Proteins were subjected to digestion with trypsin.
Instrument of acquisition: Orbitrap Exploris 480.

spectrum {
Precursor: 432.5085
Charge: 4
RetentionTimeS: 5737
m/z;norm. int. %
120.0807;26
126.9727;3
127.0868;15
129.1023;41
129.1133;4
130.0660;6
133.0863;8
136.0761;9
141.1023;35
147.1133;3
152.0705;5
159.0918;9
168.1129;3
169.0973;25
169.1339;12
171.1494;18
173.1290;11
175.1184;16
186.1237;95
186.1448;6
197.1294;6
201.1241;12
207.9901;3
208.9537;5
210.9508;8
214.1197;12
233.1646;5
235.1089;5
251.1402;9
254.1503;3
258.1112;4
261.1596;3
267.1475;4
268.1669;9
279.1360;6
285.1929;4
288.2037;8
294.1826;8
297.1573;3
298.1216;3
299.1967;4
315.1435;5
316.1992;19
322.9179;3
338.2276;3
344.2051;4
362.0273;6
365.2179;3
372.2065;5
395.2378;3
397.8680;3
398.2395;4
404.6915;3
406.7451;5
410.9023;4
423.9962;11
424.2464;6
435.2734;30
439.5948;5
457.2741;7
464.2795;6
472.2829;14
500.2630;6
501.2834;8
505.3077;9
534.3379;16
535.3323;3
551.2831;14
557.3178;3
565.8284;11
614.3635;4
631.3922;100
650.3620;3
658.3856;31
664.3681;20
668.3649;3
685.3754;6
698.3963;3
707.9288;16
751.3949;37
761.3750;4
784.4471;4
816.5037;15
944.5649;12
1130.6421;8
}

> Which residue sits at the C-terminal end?
R, arginine.

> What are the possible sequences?
NVVVK(cam)WQGKPVFIR
Match confidence: 0.90

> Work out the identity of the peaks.
y5	631.39
a2	186.12
y10 2+	658.39
y3	435.27
F immonium	120.08
y5 2+	316.20
y1	175.12
y4	534.34
y11 2+	707.93
y7	816.50
y11 3+	472.28
int. PV-CO	169.13
y8	944.56
b2	214.12
y9 2+	565.83
W immonium	159.09
y12 3+	505.31
y2	288.20
y9	1130.64
int. PV	197.13
y8-NH3 2+	464.28
int. K(cam)WQ	500.26
int. WQ	315.14
int. FI-CO	233.16
a3	285.19
y5-NH3	614.36
R immonium	129.11
y9-NH3 2+	557.32
int. FI	261.16

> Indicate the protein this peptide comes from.
Cytochrome b-c1 complex subunit Rieske, mitochondrial (RIP1, P08067), residues 106 to 119.